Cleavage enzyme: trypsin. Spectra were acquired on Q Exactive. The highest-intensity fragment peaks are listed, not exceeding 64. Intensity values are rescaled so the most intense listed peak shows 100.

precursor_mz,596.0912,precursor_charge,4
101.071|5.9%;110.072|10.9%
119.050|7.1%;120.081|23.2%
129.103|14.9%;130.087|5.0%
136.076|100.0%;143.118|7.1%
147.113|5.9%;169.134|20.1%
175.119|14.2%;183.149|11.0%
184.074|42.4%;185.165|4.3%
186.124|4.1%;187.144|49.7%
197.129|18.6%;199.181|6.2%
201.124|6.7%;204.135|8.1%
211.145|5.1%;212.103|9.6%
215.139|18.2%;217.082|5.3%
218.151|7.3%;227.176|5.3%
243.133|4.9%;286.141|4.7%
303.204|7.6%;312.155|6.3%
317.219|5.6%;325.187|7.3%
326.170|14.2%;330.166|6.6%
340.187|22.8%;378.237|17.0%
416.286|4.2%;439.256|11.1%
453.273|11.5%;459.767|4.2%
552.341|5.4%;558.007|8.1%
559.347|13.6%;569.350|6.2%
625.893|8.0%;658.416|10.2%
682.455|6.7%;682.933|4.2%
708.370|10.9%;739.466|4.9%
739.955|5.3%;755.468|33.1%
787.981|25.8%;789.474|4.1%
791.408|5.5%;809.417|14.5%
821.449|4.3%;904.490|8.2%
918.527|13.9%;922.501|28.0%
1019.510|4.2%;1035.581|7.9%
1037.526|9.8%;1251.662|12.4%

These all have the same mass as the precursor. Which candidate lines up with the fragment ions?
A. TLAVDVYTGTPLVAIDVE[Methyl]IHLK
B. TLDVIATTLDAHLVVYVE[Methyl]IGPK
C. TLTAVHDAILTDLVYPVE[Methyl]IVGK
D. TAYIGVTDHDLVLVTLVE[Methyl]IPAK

C, peptide TLTAVHDAILTDLVYPVE[Methyl]IVGK.

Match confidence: 90%
Marked peaks: H immonium (110.072), y1-H2O (129.103), y1-NH3 (130.087), Y immonium (136.076), y1 (147.113), y2-H2O (186.124), a2 (187.144), b2-H2O (197.129), int(IL-CO) (199.181), y2 (204.135), b2 (215.139), int(TD) (217.082), int(IL) (227.176), int(VE[Methyl]) (243.133), y3 (303.204), int(LTD-H2O) (312.155), int(LTD) (330.166), int(PVE[Methyl]) (340.187), y7++ (378.237), y4 (416.286), int(PVE[Methyl]I) (453.273), y8++ (459.767), int(PVE[Methyl]IV) (552.341), y5 (559.347), y6 (658.416), y7 (755.468), b8-H2O (791.408), b8 (809.417), b9-H2O (904.490), y8 (918.527), b9 (922.501), b10 (1035.581), b12 (1251.662)